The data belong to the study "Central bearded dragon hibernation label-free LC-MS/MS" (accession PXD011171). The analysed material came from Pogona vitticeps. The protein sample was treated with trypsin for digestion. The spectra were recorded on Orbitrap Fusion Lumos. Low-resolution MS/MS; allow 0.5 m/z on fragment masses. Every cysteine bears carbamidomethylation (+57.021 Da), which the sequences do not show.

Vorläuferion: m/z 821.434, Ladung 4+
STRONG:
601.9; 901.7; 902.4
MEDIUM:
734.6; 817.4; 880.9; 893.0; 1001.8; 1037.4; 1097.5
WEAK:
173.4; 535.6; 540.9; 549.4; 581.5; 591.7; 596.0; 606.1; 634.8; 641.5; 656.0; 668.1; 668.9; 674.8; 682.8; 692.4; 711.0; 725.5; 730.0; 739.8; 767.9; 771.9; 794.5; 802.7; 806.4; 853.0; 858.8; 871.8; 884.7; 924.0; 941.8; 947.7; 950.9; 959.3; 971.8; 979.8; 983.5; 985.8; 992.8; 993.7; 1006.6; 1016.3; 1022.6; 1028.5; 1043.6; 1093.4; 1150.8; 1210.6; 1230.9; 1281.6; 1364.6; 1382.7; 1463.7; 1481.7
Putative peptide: SIQDHEICNLATVPTHGVVTRPERAQVVR (0.99)
Chemical formula: C139H232N46O44S | Monoisotopic mass: 3281.7051 Da | Matched intensity: 46% | Bond coverage: 13 of 28 | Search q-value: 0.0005
Fragment annotation:
- y14+++, 535.6
- b9++, 549.4
- b5, 581.5
- b10++, 606.1
- y17+++, 634.8
- b11++, 641.5
- y11++, 656.0
- y18+++, 668.1
- y21+++, 767.9
- y14++, 802.7
- b7-NH3, 806.4
- y15++, 853.0
- y23+++, 858.8
- y16++ or y24+++, 901.7
- y17++, 950.9
- b8, 983.5
- y26+++, 985.8
- y18-H2O++, 992.8
- y18++, 1001.8
- y19++, 1037.4
- b9, 1097.5
- y21++, 1150.8
- b10, 1210.6
- y22++, 1230.9
- b11, 1281.6
- b12-H2O, 1364.6
- b12, 1382.7
- b13-H2O, 1463.7
- b13, 1481.7